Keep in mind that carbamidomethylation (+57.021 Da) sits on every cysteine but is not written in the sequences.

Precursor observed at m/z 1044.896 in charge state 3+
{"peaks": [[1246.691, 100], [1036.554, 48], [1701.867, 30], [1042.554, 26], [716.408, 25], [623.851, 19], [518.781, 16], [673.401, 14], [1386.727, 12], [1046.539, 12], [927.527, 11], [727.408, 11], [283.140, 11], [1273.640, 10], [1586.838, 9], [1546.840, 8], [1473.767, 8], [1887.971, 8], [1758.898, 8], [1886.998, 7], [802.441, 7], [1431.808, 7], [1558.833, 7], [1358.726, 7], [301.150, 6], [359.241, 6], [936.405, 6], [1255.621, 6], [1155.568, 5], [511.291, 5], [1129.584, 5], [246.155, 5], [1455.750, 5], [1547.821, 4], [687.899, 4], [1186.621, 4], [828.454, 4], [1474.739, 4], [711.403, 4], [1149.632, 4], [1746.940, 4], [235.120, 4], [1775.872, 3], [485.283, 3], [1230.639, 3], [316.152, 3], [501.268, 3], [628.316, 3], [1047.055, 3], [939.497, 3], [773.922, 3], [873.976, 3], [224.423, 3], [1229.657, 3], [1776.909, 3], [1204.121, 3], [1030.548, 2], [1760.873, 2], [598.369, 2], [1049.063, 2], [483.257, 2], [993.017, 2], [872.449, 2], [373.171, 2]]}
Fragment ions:
- 235.120: PH internal
- 246.155: y2
- 301.150: DGK internal
- 316.152: TVD internal
- 359.241: y3
- 373.171: SIDG internal
- 485.283: b4
- 518.781: y9++
- 598.369: b5
- 623.851: y11++
- 628.316: b12-H2O++
- 673.401: y6
- 687.899: y12++
- 716.408: y13++
- 727.408: b6
- 773.922: y14++
- 802.441: y7
- 828.454: b7
- 873.976: y16++
- 927.527: b8
- 939.497: y8
- 1036.554: y9
- 1042.554: b9
- 1049.063: b20++
- 1129.584: b10
- 1149.632: y10
- 1186.621: b11
- 1229.657: y11-NH3
- 1230.639: b23++
- 1246.691: y11
- 1255.621: b12-H2O
- 1273.640: b12
- 1358.726: a13
- 1386.727: b13
- 1431.808: y13
- 1455.750: b14-H2O
- 1473.767: b14
- 1546.840: y14
- 1586.838: b15
- 1701.867: b16
- 1746.940: y16
- 1758.898: b17
- 1886.998: b18
Ranked matches:
1. TINRLETVDSGSISIDGKPLPHEGKELAR 0.99
Modifications: none | Elemental formula: C134H226N40O46 | Monoisotopic mass: 3131.6575 Da | Observed mass: 3131.666 Da | Stretches of unproven order: T1-R4, G24-E26, A28-R29

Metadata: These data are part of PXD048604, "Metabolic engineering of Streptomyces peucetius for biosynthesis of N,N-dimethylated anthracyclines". Sample from Streptomyces peucetius subsp. caesius. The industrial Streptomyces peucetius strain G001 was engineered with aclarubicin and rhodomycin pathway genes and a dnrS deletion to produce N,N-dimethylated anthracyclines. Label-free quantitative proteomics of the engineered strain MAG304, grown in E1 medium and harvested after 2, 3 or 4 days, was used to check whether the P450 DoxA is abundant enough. Proteins were digested with trypsin. The measurements used Q Exactive HF as the mass spectrometer and HCD for fragmentation.